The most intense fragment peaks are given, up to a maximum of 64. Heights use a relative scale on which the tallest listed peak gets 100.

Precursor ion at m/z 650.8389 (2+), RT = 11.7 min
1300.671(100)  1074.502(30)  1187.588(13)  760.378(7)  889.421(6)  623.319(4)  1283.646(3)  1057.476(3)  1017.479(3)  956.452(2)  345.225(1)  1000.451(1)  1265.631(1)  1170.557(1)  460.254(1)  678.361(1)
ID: IIGQEHYDVAR (very strong)
Elemental formula: C57H89N17O18
Theoretical neutral mass: 1299.6571 Da
Cleavages seen: 8 of 10
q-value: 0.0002
What each peak is:
  1300.671 precursor
  1074.502 y9
  1187.588 y10
  760.378 y6
  889.421 y7
  623.319 y5
  1057.476 y9-NH3
  1017.479 y8
  956.452 b8
  345.225 y3
  1000.451 y8-NH3
  1170.557 y10-NH3
  460.254 y4
  678.361 b6

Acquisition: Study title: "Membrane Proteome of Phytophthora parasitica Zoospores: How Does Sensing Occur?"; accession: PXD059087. The biological material was derived from Phytophthora nicotianae. Sample details: material: zoospore flagella membrane fraction; time: zoospore stage; medium: V8 liquid medium, then 2% water agar for 7 days, zoospores released in water; extract: membrane-enriched (Mem-PER), SDS-PAGE gel band in-gel tryptic digest. Enzyme: trypsin. Run on timsTOF Pro.